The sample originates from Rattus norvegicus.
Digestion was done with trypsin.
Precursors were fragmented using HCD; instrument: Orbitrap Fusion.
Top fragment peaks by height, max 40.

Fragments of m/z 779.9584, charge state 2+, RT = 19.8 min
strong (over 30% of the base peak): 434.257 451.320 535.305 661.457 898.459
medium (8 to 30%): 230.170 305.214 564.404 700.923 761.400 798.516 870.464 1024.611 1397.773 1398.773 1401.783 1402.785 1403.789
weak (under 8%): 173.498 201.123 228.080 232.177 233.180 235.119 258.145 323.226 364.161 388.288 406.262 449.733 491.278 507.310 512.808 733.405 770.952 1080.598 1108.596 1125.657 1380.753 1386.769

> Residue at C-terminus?
It is lysine (K).

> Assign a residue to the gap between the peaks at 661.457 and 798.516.
The residue matching the gap of 137.059 is histidine (H), residue mass 137.059.

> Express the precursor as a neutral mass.
That works out to 1557.902 Da: (m/z − 1.00728) × 2.

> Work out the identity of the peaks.
451.320: y1
564.404: y2
661.457: y3
798.516: y4
1024.611: y6
512.808: y6^2
1125.657: y7
434.257: b1
535.305: b2
761.400: b4
898.459: b5
449.733: b5^2
1108.596: b7
406.262: a1
507.310: a2
733.405: a4
870.464: a5
1080.598: a7
770.952: parent-H2O^2
235.119: HP internal
364.161: PEH internal
305.214: tag ion

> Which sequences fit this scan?
[TMTpro]-ETPEHPLK[TMTpro]
Confidence in the match: very high, 99%

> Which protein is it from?
Cell cycle and apoptosis regulator 2 (Ccar2, F1LM55), residues 337 to 344.